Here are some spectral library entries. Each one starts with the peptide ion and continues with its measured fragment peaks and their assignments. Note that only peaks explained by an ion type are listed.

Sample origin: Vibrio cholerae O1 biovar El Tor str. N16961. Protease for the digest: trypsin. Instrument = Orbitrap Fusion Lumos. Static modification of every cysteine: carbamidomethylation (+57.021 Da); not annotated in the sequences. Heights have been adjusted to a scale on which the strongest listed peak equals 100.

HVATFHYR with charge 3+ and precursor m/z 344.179
110.072  100% imm(H); 120.081  40% imm(F); 136.075  18% imm(Y); 158.093  10% y1-NH3; 175.119  62% y1; 209.140  32% a2; 237.134  19% b2; 238.123  23% y3++;
290.162  12% b3-H2O; 311.659  11% y4++; 338.182  48% y2; 391.210  15% b4-H2O; 475.240  28% y3
P(correct): 99%

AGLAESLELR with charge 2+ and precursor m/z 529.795
158.093  32% y1-NH3; 175.119  100% y1; 242.151  52% b3; 271.177  17% y2-NH3; 288.204  11% y2; 459.210  12% internal ESLE; 512.322  66% y4-H2O; 617.364  21% y5;
746.406  29% y6; 817.446  43% y7
P(correct): 99%

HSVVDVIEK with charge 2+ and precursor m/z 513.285
102.055  19% imm(E); 110.072  100% imm(H); 129.102  86% y1-H2O; 130.087  40% y1-NH3; 147.113  82% y1; 225.099  32% b2; 258.147  30% y2-H2O; 276.157  28% y2;
488.306  16% y4; 504.281  70% precursor-H2O++; 538.260  25% b5; 637.330  33% b6; 750.413  36% b7; 801.474  22% y7; 888.503  44% y8
P(correct): 99%

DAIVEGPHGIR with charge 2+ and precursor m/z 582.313
110.072  7% imm(H); 159.077  13% a2; 175.119  18% y1; 185.165  9% internal IV-CO; 187.072  25% b2; 213.161  6% internal IV; 229.119  5% internal VE; 272.161  9% a3;
300.156  63% b3; 318.682  9% y6++; 345.225  12% y3; 374.199  10% y7-H2O++; 383.205  8% y7++; 399.223  10% b4; 432.738  27% y8++; 489.283  18% y9++;
573.305  5% precursor-H2O++; 579.338  20% y5; 636.358  78% y6; 747.386  7% y7-H2O; 765.401  100% y7; 847.437  6% y8-NH3; 864.469  99% y8; 977.551  12% y9
P(correct): 99%